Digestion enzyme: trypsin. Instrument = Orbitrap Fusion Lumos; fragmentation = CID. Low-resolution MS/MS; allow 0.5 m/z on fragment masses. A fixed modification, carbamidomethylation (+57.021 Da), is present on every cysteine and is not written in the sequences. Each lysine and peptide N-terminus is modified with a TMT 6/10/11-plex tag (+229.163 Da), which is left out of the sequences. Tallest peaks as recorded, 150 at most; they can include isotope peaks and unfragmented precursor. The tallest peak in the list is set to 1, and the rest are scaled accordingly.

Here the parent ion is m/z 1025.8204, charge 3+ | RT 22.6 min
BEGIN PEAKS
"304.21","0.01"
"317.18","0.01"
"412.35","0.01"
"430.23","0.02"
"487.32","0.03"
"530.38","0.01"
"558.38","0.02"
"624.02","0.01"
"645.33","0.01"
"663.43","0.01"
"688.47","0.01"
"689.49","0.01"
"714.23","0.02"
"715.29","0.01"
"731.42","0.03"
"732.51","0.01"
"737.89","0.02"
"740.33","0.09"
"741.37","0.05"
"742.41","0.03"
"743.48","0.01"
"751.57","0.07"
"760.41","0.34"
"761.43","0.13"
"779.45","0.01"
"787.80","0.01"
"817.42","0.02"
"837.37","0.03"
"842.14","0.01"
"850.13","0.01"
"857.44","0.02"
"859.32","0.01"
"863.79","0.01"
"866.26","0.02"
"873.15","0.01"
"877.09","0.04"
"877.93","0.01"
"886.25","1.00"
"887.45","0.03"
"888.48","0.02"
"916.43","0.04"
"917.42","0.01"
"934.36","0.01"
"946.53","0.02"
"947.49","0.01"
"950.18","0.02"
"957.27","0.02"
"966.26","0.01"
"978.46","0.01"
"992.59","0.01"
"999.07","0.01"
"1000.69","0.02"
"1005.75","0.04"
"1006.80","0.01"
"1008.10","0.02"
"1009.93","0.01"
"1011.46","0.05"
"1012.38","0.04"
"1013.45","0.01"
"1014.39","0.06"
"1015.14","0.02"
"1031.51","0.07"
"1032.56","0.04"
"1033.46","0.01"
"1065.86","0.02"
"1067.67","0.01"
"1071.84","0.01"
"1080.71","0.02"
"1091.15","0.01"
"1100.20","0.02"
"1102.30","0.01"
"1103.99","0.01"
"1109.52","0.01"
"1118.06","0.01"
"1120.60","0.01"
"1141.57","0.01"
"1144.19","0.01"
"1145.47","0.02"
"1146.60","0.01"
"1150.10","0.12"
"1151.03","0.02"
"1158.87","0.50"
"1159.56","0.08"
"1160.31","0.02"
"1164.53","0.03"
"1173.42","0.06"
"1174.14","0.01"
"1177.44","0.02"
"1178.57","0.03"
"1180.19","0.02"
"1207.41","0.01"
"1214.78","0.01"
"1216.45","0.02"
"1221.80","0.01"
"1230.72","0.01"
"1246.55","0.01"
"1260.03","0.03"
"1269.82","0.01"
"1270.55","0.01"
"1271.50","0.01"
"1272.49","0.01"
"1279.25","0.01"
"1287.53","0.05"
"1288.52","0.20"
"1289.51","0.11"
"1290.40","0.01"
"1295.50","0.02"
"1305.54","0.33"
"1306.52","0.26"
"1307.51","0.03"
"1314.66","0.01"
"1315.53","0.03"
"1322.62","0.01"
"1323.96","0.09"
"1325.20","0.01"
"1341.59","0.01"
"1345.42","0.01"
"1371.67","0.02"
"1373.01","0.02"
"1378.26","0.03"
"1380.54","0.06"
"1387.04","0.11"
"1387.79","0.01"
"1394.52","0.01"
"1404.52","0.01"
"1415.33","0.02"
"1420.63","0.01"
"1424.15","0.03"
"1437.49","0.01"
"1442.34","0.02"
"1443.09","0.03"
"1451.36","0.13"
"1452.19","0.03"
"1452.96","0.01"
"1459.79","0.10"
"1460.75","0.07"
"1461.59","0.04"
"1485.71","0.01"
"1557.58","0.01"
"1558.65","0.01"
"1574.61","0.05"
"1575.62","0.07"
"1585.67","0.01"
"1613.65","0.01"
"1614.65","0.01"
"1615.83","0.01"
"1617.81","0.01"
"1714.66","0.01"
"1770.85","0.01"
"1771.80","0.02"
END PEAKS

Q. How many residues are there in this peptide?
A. 28 amino acid residues.

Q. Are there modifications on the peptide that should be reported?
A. No reportable modification.

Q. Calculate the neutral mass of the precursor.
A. Using (m/z − 1.00728) × 3, the mass is 3074.439 Da.

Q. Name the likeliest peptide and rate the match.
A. SLGASDGVDNTVRPGDQGSSSQPNSEER
How sure: 0.99

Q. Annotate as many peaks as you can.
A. 430.23 b2, 487.32 b3, 558.38 b4, 731.42 y6, 732.51 y6 isotope, 751.57 b13++, 760.41 b6, 761.43 b6 isotope, 817.42 b7, 886.25 b16++, 916.43 b8, 917.42 b8 isotope, 1031.51 b9, 1032.56 b9 isotope, 1145.47 b10, 1146.60 b10 isotope, 1158.87 y22++, 1159.56 y11-H2O, 1287.53 y12-H2O, 1288.52 y12-NH3, 1289.51 y12-NH3 isotope, 1305.54 y12, 1306.52 y12 isotope, 1323.96 y26++, 1387.04 b26++, 1451.36 b27++, 1574.61 y15

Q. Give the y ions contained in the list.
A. y6, y12, y15, y22 and y26.

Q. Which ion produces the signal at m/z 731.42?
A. m/z 731.42 = y6; the last 6 residues (PNSEER), charge 1+.

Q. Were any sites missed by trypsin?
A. No.